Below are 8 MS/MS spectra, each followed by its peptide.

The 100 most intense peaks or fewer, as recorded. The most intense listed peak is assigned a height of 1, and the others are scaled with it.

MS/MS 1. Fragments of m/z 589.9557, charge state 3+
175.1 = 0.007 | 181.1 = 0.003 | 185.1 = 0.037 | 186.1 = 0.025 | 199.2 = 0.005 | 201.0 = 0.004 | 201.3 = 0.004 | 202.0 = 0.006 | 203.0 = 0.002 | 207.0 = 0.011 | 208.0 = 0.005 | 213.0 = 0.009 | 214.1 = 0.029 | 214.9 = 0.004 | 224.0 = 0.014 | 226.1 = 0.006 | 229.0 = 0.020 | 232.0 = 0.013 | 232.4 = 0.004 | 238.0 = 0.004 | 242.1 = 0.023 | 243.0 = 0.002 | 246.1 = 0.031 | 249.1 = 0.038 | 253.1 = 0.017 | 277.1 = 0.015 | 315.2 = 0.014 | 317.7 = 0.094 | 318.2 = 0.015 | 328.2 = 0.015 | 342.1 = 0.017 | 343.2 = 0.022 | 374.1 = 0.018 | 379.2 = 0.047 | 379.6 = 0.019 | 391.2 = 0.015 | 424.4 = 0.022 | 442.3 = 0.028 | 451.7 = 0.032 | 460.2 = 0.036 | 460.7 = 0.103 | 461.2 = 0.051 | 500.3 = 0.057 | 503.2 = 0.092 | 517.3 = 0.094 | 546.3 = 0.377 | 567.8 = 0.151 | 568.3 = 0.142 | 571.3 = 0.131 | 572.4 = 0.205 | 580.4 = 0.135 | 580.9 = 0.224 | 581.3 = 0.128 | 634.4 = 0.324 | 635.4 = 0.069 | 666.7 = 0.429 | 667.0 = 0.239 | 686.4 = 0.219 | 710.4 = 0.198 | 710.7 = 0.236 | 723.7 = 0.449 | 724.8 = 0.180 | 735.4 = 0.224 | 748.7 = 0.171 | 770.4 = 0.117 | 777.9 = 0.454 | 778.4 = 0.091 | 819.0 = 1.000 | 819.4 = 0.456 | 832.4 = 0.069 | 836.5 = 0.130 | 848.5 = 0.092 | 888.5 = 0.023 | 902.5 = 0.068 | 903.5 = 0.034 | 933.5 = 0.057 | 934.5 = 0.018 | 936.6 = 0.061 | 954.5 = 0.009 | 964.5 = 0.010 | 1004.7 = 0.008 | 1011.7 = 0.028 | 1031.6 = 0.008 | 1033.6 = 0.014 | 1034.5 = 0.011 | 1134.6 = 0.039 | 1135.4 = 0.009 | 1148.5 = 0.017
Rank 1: MPDYIHYITPQFSR
P(correct): 99%
Annotation: 229.0 b2, 317.7 y5 2+, 379.2 b6 2+, 451.7 b7-H2O 2+, 460.7 b7 2+, 517.3 b8 2+, 546.3 y13 3+, 567.8 b9 2+, 634.4 y5, 635.4 y5 isotope, 735.4 y6, 770.4 y12 2+, 819.0 y13 2+, 848.5 y7, 902.5 b7-H2O, 903.5 b7-H2O isotope, 1011.7 y8, 1134.6 b9

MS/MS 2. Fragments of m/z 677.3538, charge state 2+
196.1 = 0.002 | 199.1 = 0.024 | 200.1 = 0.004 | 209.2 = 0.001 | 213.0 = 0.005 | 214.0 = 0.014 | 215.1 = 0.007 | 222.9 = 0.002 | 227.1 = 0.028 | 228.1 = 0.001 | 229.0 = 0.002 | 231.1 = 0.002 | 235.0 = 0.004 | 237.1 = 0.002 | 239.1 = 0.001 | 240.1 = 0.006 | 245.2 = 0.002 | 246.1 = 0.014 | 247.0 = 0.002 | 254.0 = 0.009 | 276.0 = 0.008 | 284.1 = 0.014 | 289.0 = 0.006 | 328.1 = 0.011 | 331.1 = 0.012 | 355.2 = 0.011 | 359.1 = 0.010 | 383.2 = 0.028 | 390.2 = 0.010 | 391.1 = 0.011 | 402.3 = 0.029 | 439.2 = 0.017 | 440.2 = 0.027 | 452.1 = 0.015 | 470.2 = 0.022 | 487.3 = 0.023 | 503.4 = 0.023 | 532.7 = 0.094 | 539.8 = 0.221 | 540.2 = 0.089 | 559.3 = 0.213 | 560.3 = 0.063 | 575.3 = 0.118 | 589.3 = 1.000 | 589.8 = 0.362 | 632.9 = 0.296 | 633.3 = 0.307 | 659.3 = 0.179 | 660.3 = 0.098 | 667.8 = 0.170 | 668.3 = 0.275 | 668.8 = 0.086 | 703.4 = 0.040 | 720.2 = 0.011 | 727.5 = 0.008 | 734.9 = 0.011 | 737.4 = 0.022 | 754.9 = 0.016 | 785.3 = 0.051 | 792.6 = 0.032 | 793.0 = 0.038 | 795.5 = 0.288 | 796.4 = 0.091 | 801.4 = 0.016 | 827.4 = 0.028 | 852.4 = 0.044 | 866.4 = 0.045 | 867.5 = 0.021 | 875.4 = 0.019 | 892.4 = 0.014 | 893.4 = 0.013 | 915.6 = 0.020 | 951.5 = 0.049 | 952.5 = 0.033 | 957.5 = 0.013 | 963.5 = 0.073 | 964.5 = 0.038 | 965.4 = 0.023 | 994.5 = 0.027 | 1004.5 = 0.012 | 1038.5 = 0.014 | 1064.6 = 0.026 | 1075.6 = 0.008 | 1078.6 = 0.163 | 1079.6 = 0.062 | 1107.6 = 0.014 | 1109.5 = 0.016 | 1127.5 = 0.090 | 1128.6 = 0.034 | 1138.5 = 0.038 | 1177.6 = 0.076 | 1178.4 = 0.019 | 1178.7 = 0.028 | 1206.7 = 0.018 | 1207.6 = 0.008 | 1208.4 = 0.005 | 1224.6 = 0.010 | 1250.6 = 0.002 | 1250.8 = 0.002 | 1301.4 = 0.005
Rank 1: LIGREPEPADVSA
P(correct): 99%
Annotation: 199.1 a2, 227.1 b2, 440.2 b4, 539.8 b10 2+, 559.3 y6, 560.3 y6 isotope, 589.3 b11 2+, 633.3 b12 2+, 668.3 parent-H2O 2+, 785.3 y8, 795.5 b7, 796.4 b7 isotope, 963.5 b9, 964.5 b9 isotope, 1078.6 b10, 1079.6 b10 isotope, 1127.5 y11, 1128.6 y11 isotope, 1177.6 b11, 1178.4 b11 isotope

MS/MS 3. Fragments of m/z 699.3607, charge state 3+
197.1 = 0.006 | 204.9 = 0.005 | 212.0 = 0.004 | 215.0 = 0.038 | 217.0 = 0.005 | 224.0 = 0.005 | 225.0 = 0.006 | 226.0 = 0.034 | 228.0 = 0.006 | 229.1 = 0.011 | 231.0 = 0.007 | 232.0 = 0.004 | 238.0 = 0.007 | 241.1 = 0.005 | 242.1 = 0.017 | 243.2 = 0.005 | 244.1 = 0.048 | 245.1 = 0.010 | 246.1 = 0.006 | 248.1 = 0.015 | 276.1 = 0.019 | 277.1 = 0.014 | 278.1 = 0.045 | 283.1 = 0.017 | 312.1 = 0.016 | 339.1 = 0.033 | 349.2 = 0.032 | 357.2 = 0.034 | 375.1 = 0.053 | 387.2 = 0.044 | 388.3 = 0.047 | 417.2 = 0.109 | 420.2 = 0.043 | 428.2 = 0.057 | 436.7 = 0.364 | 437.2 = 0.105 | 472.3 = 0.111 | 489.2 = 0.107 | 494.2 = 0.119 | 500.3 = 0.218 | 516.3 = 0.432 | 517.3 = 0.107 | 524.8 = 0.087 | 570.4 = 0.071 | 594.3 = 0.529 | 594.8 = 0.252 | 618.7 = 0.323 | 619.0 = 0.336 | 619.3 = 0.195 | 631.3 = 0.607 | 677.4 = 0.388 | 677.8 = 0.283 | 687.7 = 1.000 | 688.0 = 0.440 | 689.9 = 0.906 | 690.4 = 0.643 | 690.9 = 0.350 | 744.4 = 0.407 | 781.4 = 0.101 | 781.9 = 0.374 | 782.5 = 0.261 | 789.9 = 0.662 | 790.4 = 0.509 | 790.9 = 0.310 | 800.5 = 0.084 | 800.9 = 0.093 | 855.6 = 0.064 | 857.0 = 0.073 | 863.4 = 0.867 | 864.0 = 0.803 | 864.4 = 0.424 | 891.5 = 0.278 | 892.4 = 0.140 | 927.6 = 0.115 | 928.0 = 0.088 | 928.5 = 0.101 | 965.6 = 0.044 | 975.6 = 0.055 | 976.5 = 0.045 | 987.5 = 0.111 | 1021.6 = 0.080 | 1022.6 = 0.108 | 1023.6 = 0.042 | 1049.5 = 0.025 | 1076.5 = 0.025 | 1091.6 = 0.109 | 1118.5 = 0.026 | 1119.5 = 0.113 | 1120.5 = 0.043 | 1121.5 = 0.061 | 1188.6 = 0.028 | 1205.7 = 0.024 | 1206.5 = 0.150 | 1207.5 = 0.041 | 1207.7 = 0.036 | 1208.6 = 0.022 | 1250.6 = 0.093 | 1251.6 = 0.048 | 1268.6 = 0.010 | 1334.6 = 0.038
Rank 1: EIKFEFDTVDKLDVQNR
P(correct): 99%
Annotation: 215.0 a2, 417.2 y3, 436.7 y7 2+, 494.2 y8 2+, 500.3 b4-H2O, 516.3 y4, 517.3 y4 isotope, 594.3 y10 2+, 619.0 y15 3+, 631.3 y5, 744.4 y6, 789.9 y13 2+, 863.4 y14 2+, 891.5 b7-H2O, 927.6 y15 2+, 987.5 y8, 1091.6 b9-H2O, 1334.6 b11-H2O

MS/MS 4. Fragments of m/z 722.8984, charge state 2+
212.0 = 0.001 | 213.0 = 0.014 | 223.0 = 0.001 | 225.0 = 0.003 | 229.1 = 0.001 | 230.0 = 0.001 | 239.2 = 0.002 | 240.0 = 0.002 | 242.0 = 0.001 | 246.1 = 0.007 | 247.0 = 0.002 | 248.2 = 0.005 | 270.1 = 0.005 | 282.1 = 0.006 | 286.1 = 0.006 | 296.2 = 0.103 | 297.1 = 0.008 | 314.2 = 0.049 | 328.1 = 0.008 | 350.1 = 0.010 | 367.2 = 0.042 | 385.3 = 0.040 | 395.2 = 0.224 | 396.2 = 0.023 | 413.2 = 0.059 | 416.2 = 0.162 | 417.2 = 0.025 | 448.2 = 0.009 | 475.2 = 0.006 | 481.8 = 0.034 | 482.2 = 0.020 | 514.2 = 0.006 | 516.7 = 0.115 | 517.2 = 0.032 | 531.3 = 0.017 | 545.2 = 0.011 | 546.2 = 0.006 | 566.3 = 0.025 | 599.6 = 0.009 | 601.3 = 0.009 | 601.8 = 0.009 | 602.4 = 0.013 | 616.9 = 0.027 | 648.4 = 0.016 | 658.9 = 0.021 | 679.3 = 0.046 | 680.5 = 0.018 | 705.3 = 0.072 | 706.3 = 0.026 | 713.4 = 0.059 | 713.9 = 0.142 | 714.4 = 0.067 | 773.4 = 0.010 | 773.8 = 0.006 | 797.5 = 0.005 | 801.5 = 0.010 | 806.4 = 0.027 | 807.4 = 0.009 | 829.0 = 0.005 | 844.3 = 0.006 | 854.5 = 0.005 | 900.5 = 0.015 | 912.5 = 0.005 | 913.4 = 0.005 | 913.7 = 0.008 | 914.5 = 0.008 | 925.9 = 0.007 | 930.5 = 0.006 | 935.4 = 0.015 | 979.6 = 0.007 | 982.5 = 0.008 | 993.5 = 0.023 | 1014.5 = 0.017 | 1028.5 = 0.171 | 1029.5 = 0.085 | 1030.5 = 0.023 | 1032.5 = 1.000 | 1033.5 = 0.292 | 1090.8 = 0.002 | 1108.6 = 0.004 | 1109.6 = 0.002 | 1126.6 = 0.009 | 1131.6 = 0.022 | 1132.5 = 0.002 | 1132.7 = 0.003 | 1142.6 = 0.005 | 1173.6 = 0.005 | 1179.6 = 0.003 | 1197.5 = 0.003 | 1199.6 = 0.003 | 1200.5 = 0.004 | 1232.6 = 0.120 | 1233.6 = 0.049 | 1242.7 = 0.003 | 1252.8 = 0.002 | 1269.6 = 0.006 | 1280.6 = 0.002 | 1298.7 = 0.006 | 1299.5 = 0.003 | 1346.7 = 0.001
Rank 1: LVTVPEGTSLEATK
P(correct): 90%
Annotation: 296.2 b3-H2O, 314.2 b3, 385.3 a4, 395.2 b4-H2O, 413.2 b4, 516.7 y10 2+, 566.3 y11 2+, 616.9 y12 2+, 679.3 b7-NH3, 680.5 b7-NH3 isotope, 713.9 parent-H2O 2+, 806.4 y8, 807.4 y8 isotope, 1032.5 y10, 1033.5 y10 isotope, 1131.6 y11, 1132.5 y11 isotope, 1232.6 y12, 1233.6 y12 isotope

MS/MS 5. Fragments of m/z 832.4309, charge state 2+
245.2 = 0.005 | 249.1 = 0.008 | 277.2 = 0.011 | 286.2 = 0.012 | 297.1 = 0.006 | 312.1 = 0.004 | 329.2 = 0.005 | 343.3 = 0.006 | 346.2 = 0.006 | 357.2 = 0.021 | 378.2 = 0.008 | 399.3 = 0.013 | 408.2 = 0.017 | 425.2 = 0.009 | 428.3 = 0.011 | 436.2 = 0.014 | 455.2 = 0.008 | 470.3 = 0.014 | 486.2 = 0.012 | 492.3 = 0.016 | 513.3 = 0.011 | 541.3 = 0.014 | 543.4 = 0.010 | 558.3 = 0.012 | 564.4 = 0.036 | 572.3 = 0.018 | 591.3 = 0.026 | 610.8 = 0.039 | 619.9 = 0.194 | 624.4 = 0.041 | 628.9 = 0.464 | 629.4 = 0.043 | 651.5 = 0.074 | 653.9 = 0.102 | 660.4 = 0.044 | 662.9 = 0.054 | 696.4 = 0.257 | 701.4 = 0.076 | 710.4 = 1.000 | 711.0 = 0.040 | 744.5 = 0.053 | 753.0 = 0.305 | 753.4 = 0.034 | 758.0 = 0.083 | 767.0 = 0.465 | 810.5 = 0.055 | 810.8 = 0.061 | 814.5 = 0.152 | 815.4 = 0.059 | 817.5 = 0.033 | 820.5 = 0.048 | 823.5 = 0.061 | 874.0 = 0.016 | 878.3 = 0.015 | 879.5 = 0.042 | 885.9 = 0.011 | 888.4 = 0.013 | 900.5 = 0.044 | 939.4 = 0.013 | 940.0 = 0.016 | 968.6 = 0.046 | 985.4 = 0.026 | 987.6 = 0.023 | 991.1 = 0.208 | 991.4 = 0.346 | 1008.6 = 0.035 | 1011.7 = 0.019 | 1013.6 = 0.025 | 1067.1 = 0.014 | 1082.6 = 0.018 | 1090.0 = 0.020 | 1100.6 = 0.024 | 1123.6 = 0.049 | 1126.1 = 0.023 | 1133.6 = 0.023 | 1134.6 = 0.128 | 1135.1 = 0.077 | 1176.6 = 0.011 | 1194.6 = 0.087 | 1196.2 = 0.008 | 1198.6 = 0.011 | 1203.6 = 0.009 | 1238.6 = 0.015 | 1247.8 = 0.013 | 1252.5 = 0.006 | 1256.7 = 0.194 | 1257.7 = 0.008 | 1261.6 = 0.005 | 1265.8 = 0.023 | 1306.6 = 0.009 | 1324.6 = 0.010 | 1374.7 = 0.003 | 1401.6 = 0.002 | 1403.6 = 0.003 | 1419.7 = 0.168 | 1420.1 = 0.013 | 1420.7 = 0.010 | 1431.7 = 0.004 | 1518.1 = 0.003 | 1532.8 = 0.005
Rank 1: LGDLAADEDLSRYIL
P(correct): 99%
Annotation: 564.4 y4, 619.9 b12-H2O 2+, 624.4 y11-H2O 2+, 628.9 b12 2+, 651.5 y5, 710.4 b13 2+, 758.0 b14-H2O 2+, 767.0 b14 2+ or y14-H2O 2+, 823.5 parent-H2O 2+, 879.5 y7, 900.5 b9, 1008.6 y8, 1013.6 b10, 1100.6 b11, 1123.6 y9, 1194.6 y10, 1256.7 b12, 1257.7 b12 isotope, 1265.8 y11, 1419.7 b13

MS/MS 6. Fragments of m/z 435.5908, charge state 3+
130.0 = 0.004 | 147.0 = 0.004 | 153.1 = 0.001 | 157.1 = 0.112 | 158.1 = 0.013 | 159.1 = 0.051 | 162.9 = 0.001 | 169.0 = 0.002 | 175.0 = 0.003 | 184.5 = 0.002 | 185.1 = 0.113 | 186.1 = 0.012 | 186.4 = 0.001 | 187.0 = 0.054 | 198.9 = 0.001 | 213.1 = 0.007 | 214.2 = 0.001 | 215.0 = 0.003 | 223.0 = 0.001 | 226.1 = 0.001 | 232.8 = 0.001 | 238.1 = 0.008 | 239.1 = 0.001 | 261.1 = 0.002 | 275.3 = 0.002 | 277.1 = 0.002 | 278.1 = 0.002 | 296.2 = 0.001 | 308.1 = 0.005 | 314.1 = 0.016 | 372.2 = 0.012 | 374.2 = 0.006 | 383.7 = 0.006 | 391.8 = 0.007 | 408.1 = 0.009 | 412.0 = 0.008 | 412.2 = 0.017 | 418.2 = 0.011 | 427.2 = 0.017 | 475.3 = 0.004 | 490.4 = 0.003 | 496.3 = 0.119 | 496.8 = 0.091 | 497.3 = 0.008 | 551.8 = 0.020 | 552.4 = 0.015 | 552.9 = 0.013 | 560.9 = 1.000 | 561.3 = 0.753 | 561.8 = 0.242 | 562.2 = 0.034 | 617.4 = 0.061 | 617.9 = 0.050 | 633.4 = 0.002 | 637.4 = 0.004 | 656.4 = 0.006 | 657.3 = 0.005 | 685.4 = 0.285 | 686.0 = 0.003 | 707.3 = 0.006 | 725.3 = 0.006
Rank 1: ALEILQFTNKK
P(correct): 90%
Annotation: 157.1 a2, 185.1 b2, 496.3 y8 2+, 560.9 y9 2+, 617.4 y10 2+

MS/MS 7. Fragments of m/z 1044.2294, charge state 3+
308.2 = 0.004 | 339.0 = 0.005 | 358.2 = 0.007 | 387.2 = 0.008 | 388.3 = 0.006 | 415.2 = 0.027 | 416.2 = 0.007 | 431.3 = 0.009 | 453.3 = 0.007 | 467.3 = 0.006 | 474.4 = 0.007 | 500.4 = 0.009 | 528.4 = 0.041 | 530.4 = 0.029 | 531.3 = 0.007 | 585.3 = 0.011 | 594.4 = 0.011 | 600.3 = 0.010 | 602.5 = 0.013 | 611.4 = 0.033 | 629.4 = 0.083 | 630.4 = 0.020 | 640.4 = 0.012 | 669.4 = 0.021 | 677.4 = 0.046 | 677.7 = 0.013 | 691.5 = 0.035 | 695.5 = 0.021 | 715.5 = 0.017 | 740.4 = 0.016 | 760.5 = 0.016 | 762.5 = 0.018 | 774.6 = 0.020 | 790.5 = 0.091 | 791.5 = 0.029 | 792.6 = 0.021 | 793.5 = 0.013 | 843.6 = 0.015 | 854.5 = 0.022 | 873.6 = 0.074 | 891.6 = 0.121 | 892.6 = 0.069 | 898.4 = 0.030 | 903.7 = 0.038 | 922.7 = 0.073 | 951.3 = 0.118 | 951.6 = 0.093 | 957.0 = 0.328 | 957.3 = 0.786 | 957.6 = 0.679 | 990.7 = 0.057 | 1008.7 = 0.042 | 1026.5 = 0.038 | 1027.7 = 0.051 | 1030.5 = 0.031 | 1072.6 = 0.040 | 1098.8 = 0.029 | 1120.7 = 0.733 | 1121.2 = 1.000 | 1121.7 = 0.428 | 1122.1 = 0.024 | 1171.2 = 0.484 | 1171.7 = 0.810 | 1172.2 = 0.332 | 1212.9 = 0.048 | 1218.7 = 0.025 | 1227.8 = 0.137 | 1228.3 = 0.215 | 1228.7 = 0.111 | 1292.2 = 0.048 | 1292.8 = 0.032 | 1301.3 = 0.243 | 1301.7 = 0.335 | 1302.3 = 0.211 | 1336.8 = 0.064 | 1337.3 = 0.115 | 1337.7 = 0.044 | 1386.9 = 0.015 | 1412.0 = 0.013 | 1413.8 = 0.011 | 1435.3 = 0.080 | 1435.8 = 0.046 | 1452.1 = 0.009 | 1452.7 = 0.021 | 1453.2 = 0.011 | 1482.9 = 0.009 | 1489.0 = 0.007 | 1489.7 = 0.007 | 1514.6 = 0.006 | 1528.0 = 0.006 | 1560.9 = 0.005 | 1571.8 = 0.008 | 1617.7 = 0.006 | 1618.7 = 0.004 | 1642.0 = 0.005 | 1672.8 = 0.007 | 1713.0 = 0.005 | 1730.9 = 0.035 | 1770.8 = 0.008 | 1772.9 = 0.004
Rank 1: YVPVAFLTPQSPAEAAAWLQSPHPLQALK
P(correct): 90%
Annotation: 530.4 b5, 531.3 b5 isotope, 669.4 y6, 677.4 b6, 790.5 b7, 791.5 b7 isotope, 873.6 b8-H2O, 891.6 b8, 892.6 b8 isotope, 903.7 y8, 951.3 y27-H2O 3+ or y27-NH3 3+, 957.3 y27 3+, 990.7 y9, 1120.7 y21 2+, 1171.2 y22 2+, 1218.7 y23-H2O 2+, 1227.8 y23 2+, 1292.2 y24-H2O 2+, 1301.3 y24 2+

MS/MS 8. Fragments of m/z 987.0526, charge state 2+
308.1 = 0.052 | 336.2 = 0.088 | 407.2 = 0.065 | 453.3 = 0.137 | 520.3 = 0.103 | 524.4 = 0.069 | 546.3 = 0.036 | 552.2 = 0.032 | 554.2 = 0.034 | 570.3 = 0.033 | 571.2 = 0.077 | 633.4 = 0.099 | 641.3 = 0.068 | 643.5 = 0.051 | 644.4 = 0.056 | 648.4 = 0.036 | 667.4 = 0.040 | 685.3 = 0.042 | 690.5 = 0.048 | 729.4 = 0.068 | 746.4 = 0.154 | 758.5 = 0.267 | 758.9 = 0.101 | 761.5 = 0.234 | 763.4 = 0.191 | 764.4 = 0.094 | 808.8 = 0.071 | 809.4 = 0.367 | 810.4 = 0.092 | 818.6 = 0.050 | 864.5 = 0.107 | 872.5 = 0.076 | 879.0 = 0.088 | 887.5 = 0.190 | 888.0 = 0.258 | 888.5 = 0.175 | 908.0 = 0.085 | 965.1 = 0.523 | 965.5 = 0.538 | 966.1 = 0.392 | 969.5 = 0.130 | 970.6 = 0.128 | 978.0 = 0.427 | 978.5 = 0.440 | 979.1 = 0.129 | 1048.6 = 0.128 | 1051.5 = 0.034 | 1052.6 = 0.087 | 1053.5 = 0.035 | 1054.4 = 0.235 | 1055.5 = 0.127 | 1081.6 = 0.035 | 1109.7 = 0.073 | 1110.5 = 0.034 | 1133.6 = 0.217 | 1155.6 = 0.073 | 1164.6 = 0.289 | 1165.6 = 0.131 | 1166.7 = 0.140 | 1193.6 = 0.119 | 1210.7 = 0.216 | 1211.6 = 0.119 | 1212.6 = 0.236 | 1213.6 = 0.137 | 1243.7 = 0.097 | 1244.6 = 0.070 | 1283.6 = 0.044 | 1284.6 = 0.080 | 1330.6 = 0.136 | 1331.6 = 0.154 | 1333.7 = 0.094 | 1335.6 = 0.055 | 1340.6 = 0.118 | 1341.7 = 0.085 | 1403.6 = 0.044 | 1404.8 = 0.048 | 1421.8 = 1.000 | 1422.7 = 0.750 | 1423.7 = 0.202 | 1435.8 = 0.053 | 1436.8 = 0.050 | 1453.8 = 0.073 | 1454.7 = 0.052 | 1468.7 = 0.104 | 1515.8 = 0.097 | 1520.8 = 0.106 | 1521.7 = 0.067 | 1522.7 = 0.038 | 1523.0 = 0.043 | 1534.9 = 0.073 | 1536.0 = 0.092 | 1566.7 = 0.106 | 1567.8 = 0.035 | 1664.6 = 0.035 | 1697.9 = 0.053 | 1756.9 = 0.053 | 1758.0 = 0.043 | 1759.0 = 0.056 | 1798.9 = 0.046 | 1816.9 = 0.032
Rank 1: AQPRVPIYALTPQVYTR
P(correct): 99%
Annotation: 453.3 b4, 520.3 y4-H2O, 524.4 a5, 552.2 b5, 648.4 y5-H2O, 746.4 y6-NH3, 763.4 y6, 764.4 y6 isotope, 864.5 y7, 888.0 y15 2+, 978.0 parent-H2O 2+, 1048.6 y9, 1081.6 a10, 1109.7 b10, 1110.5 b10 isotope, 1193.6 b11-NH3 or y10-H2O, 1210.7 b11, 1404.8 y12-NH3, 1421.8 y12, 1422.7 y12 isotope, 1435.8 b13, 1436.8 b13 isotope, 1520.8 y13, 1521.7 y13 isotope, 1534.9 b14, 1697.9 b15, 1756.9 y15-NH3, 1758.0 y15-NH3 isotope, 1798.9 b16

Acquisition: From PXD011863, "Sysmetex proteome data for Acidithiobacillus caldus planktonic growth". Organism: Acidithiobacillus caldus. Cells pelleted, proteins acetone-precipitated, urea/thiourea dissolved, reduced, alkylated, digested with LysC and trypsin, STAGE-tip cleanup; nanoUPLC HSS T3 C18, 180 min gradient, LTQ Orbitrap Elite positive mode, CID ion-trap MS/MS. Proteins were proteolysed with trypsin. Measurements were performed with LTQ Orbitrap Elite as the instrument. Fragment tolerance: 0.5 m/z.